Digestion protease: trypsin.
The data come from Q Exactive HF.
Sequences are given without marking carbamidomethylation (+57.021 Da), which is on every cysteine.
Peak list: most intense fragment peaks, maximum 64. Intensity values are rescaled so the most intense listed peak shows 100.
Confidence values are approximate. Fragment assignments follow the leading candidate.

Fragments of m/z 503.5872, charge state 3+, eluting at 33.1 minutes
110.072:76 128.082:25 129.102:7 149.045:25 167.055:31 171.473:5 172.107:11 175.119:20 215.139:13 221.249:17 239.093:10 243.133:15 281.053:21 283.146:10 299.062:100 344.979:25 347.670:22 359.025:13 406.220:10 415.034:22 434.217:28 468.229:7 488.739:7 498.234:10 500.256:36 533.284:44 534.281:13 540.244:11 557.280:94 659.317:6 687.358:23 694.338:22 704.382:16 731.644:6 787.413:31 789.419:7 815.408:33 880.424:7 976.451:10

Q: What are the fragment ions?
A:
175.119: y(1)
500.256: y(4)
557.280: y(5)
694.338: y(6)
347.670: y(6)++
488.739: y(9)++
434.217: b(3)
533.284: b(4)
687.358: b(6)
815.408: b(7)
540.244: y(5)-NH3
468.229: b(8)-NH3++
659.317: b(12)-NH3++
406.220: a(3)
110.072: immonium H

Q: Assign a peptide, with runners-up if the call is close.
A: RNYVPGQHGPNNR, very strong, 99%

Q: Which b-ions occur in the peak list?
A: b3, b4, b6 and b7.

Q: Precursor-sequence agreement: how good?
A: Theoretical m/z 503.5870; mass error +0.3 ppm.